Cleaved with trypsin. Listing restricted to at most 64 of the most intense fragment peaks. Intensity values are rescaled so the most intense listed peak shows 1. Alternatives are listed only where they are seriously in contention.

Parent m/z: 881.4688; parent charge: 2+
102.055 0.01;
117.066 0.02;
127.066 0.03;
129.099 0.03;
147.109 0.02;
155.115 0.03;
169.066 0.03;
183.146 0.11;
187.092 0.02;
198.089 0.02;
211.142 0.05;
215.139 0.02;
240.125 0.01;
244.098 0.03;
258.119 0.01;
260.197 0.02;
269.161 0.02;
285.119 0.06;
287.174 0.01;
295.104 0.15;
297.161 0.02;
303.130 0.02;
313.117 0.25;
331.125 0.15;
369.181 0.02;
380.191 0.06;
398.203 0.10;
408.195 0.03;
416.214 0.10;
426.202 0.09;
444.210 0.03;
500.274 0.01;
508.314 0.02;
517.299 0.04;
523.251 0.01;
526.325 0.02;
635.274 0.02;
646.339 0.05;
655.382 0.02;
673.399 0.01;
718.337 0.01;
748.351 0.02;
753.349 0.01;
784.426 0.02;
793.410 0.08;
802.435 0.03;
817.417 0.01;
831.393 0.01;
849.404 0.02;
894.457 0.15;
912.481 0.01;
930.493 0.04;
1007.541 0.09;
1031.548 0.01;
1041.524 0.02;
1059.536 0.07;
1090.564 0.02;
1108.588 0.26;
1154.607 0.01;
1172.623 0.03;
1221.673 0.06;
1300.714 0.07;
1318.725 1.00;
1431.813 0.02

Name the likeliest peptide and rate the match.
EGGSIPITLTFEQELK
Assignment confidence: 99%

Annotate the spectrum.
102.055  a1
211.142  int. IP
215.139  int. IT
260.197  y2
303.130  a4
313.117  b4-H2O
331.125  b4
416.214  a5
426.202  b5-H2O
444.210  b5
500.274  y4-NH3
517.299  y4
523.251  b6-H2O
526.325  int. PITLT
646.339  y5
793.410  y6
894.457  y7
1007.541  y8
1108.588  y9
1221.673  y10
1300.714  y11-H2O
1318.725  y11
1431.813  y12

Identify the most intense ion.
At m/z 1318.725 the ion is y11, which denotes the last 11 residues (PITLTFEQELK), charge 1+.

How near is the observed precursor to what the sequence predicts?
Computed m/z 881.4671, giving +1.9 ppm error.

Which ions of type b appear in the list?
b4 and b5.

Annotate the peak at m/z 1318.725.
The signal at m/z 1318.725 corresponds to y11, namely the last 11 residues (PITLTFEQELK), charge 1+.